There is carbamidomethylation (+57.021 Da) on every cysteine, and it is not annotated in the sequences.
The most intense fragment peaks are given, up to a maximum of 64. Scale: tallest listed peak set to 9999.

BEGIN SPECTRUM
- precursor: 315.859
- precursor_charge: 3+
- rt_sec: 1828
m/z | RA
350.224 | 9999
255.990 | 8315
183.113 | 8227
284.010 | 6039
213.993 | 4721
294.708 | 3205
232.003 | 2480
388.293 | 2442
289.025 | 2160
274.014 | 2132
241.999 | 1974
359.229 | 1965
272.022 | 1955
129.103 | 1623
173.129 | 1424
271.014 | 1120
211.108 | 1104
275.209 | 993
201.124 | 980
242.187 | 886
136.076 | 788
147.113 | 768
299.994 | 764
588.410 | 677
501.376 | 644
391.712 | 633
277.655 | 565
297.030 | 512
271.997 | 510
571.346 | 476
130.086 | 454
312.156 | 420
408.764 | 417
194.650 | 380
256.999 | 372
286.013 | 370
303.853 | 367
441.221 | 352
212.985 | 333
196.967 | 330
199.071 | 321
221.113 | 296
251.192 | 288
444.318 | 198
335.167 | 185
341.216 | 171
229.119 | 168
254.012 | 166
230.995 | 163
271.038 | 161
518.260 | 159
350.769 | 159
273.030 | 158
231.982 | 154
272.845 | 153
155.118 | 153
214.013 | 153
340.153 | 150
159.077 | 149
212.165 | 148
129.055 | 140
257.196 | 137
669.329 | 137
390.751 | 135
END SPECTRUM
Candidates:
1) EVESILKK - confident, 99%
PTMs: none
Chemical formula: C42H76N10O14
Monoisotopic mass: 944.5542 Da
Explained intensity: 34%
Bonds covered: 7 of 7
Residues whose order the peaks leave open: none
Explained peaks: 350.224 y6-H2O^2, 294.708 y5^2, 388.293 y3, 359.229 y6^2, 129.103 y1-H2O, 211.108 b2-H2O, 275.209 y2, 201.124 a2, 147.113 y1, 588.410 y5, 501.376 y4, 130.086 y1-NH3, 408.764 y7^2, 194.650 y3^2, 251.192 y4^2, 229.119 b2, 272.845 y7^3, 340.153 b3-H2O, 257.196 y2-H2O

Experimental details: The sample material stems from Homo sapiens. The proteins underwent trypsin digestion. Fragmentation type: HCD.